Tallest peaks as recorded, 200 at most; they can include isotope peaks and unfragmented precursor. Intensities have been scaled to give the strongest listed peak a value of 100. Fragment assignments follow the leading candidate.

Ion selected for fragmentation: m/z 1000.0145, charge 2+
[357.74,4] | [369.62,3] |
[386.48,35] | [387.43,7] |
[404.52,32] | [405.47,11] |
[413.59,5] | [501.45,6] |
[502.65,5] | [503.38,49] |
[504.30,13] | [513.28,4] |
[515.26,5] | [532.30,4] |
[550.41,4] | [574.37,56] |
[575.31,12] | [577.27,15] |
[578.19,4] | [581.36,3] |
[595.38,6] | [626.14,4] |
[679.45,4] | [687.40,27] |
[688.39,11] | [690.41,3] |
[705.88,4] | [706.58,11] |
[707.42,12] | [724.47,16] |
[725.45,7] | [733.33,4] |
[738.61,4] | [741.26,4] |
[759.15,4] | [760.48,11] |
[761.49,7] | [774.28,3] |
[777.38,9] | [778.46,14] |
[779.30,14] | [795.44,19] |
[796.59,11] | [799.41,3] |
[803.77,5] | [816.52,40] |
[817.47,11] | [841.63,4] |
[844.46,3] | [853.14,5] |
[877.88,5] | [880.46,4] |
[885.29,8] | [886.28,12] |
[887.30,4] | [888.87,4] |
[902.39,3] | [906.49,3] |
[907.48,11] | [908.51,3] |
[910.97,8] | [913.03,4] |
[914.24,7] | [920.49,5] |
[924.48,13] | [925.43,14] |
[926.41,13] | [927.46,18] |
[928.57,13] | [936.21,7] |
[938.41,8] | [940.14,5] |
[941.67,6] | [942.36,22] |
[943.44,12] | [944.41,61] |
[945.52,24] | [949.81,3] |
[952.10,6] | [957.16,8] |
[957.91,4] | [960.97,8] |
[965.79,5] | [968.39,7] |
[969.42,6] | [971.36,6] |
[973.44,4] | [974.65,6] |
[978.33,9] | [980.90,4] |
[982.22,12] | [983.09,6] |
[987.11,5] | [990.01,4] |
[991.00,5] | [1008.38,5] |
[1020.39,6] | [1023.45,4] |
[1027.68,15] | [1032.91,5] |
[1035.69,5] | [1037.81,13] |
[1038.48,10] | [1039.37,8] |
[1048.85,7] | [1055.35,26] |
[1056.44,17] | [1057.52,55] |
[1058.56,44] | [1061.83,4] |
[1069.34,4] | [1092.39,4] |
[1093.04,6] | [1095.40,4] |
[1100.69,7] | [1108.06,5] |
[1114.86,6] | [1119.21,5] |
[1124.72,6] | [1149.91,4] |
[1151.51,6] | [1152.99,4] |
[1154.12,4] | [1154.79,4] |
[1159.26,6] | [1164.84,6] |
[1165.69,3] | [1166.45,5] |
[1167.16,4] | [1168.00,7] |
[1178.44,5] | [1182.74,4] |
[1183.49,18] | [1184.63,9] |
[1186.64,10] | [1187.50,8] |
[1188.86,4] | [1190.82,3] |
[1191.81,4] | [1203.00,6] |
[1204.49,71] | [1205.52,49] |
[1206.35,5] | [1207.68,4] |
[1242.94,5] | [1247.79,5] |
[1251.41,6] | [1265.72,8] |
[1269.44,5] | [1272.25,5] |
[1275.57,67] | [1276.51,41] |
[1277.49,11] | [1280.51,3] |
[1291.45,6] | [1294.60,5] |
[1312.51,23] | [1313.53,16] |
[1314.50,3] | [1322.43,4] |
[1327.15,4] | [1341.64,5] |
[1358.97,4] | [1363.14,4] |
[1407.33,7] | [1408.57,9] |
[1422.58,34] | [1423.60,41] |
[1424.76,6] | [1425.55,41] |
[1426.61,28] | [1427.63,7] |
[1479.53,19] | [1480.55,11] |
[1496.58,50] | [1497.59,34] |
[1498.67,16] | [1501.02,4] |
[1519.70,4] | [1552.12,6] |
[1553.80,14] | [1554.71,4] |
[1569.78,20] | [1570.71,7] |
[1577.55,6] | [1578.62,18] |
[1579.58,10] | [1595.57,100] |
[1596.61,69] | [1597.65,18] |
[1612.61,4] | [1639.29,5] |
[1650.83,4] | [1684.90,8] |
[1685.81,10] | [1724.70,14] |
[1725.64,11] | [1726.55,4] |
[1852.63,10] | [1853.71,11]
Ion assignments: 503.38 (y4); 504.30 (y4 M+1); 574.37 (y5); 575.31 (y5 M+1); 577.27 (b5); 578.19 (b5 M+1); 687.40 (y6); 688.39 (y6 M+1); 724.47 (b6); 725.45 (b6 M+1); 777.38 (b7-H2O); 795.44 (b7); 796.59 (b7 M+1); 816.52 (y7); 817.47 (y7 M+1); 925.43 (b8-NH3); 927.46 (y8-NH3); 928.57 (y8-NH3 M+1); 942.36 (b8); 943.44 (b8 M+1); 944.41 (y8); 945.52 (y8 M+1); 1038.48 (b9-NH3); 1039.37 (b9-NH3 M+1); 1055.35 (b9); 1056.44 (b9 M+1); 1057.52 (y9); 1058.56 (y9 M+1); 1166.45 (b10-NH3); 1183.49 (b10); 1184.63 (b10 M+1); 1186.64 (y10-H2O); 1187.50 (y10-H2O M+1); 1204.49 (y10); 1205.52 (y10 M+1); 1275.57 (y11); 1276.51 (y11 M+1); 1294.60 (b11-H2O); 1312.51 (b11); 1313.53 (b11 M+1); 1408.57 (b12-NH3); 1422.58 (y12); 1425.55 (b12); 1426.61 (b12 M+1); 1479.53 (b13-NH3); 1480.55 (b13-NH3 M+1); 1496.58 (b13); 1497.59 (b13 M+1); 1569.78 (y13); 1570.71 (y13 M+1); 1578.62 (b14-NH3); 1579.58 (b14-NH3 M+1); 1595.57 (b14); 1596.61 (b14 M+1); 1684.90 (y14); 1685.81 (y14 M+1); 1724.70 (b15); 1725.64 (b15 M+1); 1852.63 (b16); 1853.71 (b16 M+1)
Sequence: SNLDFFAFLQEIAVEQK (high)
Modified residues: none
Error: +2.3 ppm
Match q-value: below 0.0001
Observed mass: 1998.014 Da
Residues whose order the peaks leave open: S1-L3

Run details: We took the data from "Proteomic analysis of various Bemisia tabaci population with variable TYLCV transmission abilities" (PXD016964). The sample derives from Bemisia tabaci. Sample details: material: whole adult insects; medium: cotton seedlings. The digesting enzyme was trypsin. These spectra were measured on LTQ Orbitrap Velos. Fragment tolerance: 0.5 m/z.